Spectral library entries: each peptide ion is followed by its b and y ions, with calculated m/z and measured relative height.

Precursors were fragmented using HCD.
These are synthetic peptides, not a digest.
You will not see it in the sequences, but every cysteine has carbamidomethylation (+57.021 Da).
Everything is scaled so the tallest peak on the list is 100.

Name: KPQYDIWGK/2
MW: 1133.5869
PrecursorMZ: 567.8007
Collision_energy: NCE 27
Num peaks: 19
147.113 21 y1
204.134 60 y2
226.155 18 b2
354.214 6 b3
390.214 29 y3
455.227 3 y7^2+
466.237 1 b7^2+
494.748 1 b8^2+
503.298 32 y4
503.753 100 y8^2+
517.277 3 b4
618.325 9 y5
632.304 30 b5
745.388 30 b6
781.388 20 y6
909.446 24 y7
931.467 37 b7
988.489 23 b8
1006.499 97 y8

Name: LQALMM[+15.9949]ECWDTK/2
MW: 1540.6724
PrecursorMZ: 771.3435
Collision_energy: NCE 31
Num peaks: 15
147.113 10 y1
242.150 100 b2
248.160 26 y2
313.187 84 b3
363.187 11 y3
426.271 7 b4
549.267 18 y4
558.712 6 y8^2+
650.772 2 y10^2+
709.297 27 y5
838.340 26 y6
985.375 35 y7
1116.416 47 y8
1229.500 23 y9
1300.537 52 y10

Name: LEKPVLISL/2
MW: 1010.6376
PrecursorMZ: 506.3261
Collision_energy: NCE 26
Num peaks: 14
132.102 25 y1
219.134 100 y2
243.134 6 b2
332.218 4 y3
340.721 3 b6^2+
371.229 2 b3
440.779 4 b8^2+
567.350 4 b5
641.423 4 y6
680.434 32 b6
769.518 9 y7
793.518 49 b7
880.550 12 b8
898.561 6 y8

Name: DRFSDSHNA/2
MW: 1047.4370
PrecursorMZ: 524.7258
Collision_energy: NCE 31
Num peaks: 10
204.098 14 y2
341.157 6 y3
423.180 56 b7^2+
428.189 12 y4
467.212 10 y8^2+
480.202 54 b8^2+
506.236 9 b4
621.263 76 b5
708.295 100 b6
845.354 36 b7

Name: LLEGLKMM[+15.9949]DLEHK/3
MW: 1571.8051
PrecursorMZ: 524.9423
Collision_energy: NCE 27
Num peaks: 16
147.113 2 y1
227.175 23 b2
284.172 6 y2
356.218 1 b3
413.214 1 y3
524.252 5 y8^2+
526.298 4 y4
580.794 2 y9^2+
609.305 29 y10^2+
641.325 3 y5
673.826 100 y11^2+
713.857 1 b12^2+
730.368 34 y12^2+
788.361 1 y6
919.401 4 y7
1047.496 2 y8

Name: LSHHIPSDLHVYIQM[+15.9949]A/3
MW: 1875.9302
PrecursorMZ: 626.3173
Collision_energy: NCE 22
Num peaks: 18
201.123 1 b2
237.090 41 y2
338.182 2 b3
365.149 6 y3
444.222 1 b8^2+
475.241 2 b4
478.233 2 y4
495.758 1 y8^2+
569.294 4 b10^2+
588.325 9 b5
618.828 11 b11^2+
700.359 19 b12^2+
756.902 38 b13^2+
770.385 1 y13^2+
820.931 100 b14^2+
887.437 5 b8
894.448 8 b15^2+
1105.535 1 y9

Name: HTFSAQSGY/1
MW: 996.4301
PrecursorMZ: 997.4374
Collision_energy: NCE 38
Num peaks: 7
182.081 4 y1
239.114 100 b2
326.135 4 y3
386.182 11 b3
473.214 10 b4
544.251 8 b5
672.310 3 b6

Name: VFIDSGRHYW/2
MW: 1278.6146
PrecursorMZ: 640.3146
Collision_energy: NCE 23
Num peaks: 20
205.097 26 y1
247.144 38 b2
360.228 5 b3
368.160 14 y2
403.191 3 y6^2+
456.738 10 b8^2+
460.704 4 y7^2+
475.255 6 b4
517.246 37 y8^2+
538.270 100 b9^2+
590.780 33 y9^2+
619.309 2 b6
718.342 6 y5
775.410 3 b7
805.374 17 y6
912.469 24 b8
920.401 41 y7
1033.485 39 y8
1075.532 9 b9
1180.553 3 y9

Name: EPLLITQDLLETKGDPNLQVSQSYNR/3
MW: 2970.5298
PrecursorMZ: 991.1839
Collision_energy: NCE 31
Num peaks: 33
175.119 16 y1
227.103 11 b2
289.162 5 y2
340.187 26 b3
452.225 7 y3
453.271 37 b4
539.257 17 y4
566.355 14 b5
653.331 16 y11^2+
754.348 56 y6
803.403 12 y14^2+
853.416 39 y7
853.926 26 y15^2+
918.448 16 y16^2+
974.990 20 y17^2+
981.475 29 y8
1023.572 4 b9
1031.532 15 y18^2+
1089.045 22 y19^2+
1094.559 12 y9
1153.075 12 y20^2+
1203.598 86 y21^2+
1208.602 5 y10
1260.141 44 y22^2+
1260.663 61 b23^2+
1305.655 100 y11
1316.682 13 y23^2+
1373.224 7 y24^2+
1420.682 9 y12
1477.703 35 y13
1605.798 8 y14
1706.846 8 y15
1835.888 6 y16

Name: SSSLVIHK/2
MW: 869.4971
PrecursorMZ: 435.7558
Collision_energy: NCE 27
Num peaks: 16
147.113 18 y1
175.071 43 b2
262.103 6 b3
284.172 33 y2
305.208 4 y5^2+
348.724 28 y6^2+
375.187 5 b4
392.240 26 y7^2+
397.256 27 y3
474.256 4 b5
496.324 48 y4
587.340 1 b6
609.408 32 y5
696.440 100 y6
724.399 5 b7
783.472 14 y7

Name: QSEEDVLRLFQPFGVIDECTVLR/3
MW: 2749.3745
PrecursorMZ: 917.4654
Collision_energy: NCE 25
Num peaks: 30
175.119 6 y1
216.098 14 b2
288.203 9 y2
488.319 7 y4
503.255 10 y8^2+
535.777 10 b9^2+
609.312 12 b10^2+
648.350 9 y5
673.341 53 b11^2+
703.361 100 y12^2+
767.390 10 y13^2+
777.392 26 y6
823.912 26 b14^2+
873.446 33 b15^2+
892.419 69 y7
975.517 12 y16^2+
1005.503 72 y8
1032.059 15 y17^2+
1070.548 8 b9
1081.593 10 y18^2+
1104.572 18 y9
1139.107 9 y19^2+
1161.593 47 y10
1203.628 11 y20^2+
1217.616 20 b10
1268.149 21 y21^2+
1308.662 12 y11
1311.665 9 y22^2+
1345.675 45 b11
1405.714 73 y12

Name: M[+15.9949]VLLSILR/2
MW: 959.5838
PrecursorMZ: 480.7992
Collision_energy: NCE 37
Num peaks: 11
175.119 32 y1
247.111 33 b2
288.203 7 y2
360.195 21 b3
401.287 8 y3
473.279 1 b4
488.319 48 y4
560.311 1 b5
601.403 69 y5
714.487 100 y6
813.556 12 y7